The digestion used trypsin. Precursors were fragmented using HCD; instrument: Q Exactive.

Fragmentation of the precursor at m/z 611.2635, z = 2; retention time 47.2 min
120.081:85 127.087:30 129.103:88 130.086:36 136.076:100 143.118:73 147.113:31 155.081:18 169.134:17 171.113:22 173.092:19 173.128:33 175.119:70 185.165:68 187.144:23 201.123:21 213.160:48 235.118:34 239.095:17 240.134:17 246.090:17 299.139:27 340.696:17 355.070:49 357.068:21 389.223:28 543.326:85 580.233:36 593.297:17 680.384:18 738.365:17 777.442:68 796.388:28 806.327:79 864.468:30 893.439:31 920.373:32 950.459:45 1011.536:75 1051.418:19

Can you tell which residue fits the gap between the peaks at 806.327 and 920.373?
The difference is 114.046, which corresponds to asparagine (N), residue mass 114.043.

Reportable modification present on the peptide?
Yes, the peptide has carbamidomethylation on C9.

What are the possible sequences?
GIMNPENMC[Carbamidomethyl]R
How sure: firm, 99%

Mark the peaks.
y6 806.33 | a2 143.12 | y1 175.12 | y4 580.23 | y7 920.37 | b2 171.11 | y8 1051.42